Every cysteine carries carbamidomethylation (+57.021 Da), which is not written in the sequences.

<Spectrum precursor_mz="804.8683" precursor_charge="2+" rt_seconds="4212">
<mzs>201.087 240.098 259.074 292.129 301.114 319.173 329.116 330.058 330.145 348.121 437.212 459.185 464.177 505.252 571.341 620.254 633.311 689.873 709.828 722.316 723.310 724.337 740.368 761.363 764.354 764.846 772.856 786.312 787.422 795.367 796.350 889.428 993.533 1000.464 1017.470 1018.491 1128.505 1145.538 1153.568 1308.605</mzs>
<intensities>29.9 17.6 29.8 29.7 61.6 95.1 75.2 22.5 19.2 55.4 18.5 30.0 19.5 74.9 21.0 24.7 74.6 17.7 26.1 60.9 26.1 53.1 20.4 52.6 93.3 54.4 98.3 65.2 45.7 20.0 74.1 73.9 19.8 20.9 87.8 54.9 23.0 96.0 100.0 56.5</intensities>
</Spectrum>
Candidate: [Carbamyl]-EQYQQQQQWGSR
Reliability: 0.99
Runners-up: none found
Modified residues: carbamylation on the N-terminus; Molecular formula: C67H97N23O24; Calculated mass: 1607.7077 Da; Error: +8.9 ppm; Matched intensity: 45%; Cleavages seen: 8 of 11; Taxon: Homo sapiens; Neutral mass: 1607.722 Da
Assignments:
* 319.173 = y3 +GSR
* 505.252 = y4 +W
* 633.311 = y5 +Q
* 761.363 = y6 +Q
* 889.428 = y7 +Q
* 1017.470 = y8 +Q
* 1145.538 = y9 +Q
* 1308.605 = y10 +Y
* 301.114 = b2 +[Carbamyl]-EQ
* 464.177 = b3 +Y
* 1000.464 = y8-NH3
* 1128.505 = y9-NH3
* 709.828 = y11-H2O(2+)
* 796.350 = precursor-NH3(2+)
* 292.129 = int. QY

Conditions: The sample was taken from Homo sapiens. The sample: material: cell lysate tryptic digest; method: 1D RP UHPLC-MS/MS, 240 min gradient. Proteolytic enzyme: trypsin. The technique used to fragment the peptides was HCD.